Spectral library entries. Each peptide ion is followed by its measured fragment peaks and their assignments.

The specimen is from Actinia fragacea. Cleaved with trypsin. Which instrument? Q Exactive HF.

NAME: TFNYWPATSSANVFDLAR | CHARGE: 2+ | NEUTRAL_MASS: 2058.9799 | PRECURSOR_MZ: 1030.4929
peak  mz  Intensity (%)  label
1  1596.862  5
2  1567.741  3
3  1534.760  11  y14
4  1348.683  100  y13
5  1330.674  4  y13-H2O
6  1251.633  6  y12
7  1180.593  6  y11
8  1146.641  2
9  1133.548  3
10  1079.546  8  y10
11  992.511  4  y9
12  932.480  5
13  905.481  3  y8
14  712.306  9  b5
15  684.312  3  a5
16  675.347  3
17  667.284  5
18  526.227  11  b4
19  508.218  2  b4-H2O
20  504.223  3
21  498.233  10  a4
22  464.193  3  internal NYW
23  456.316  5
24  363.165  23  b3
25  359.239  10  y3
26  298.212  5
27  284.196  3
28  278.112  5  internal NY
29  262.118  3  internal FN
30  250.117  8  internal NY-CO
31  249.122  9  b2
32  227.175  5
33  221.128  6  a2
34  213.160  3
35  211.143  3
36  199.180  2
37  183.149  3
38  175.118  5  y1
39  169.097  2  internal PA
40  159.091  5  immonium W
Certainty: 0.99

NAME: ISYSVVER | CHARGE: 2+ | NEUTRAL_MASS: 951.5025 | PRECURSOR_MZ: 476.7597
peak  mz  Intensity (%)  label
1  839.426  98  y7
2  838.386  41
3  822.433  19
4  821.415  9  y7-H2O
5  781.366  14
6  752.389  100  y6
7  675.365  21
8  665.356  10
9  658.341  13
10  634.296  20
11  589.329  68  y5
12  568.258  10
13  520.253  13
14  519.288  16
15  502.297  23  y4
16  403.229  21  y3
17  363.186  28
18  360.223  16
19  276.153  19
20  261.155  26
21  258.144  20
22  251.121  29
23  235.107  15
24  223.107  15
25  210.406  10
26  206.099  10
27  201.123  45  b2
28  175.119  41  y1
29  173.128  91  a2
30  171.113  13
31  147.113  28
32  143.118  12
33  136.075  88  immonium Y
34  133.043  10
35  130.086  15
36  129.102  37
37  120.081  73
38  110.071  10
39  104.053  32
40  102.055  12  immonium E
Certainty: 0.99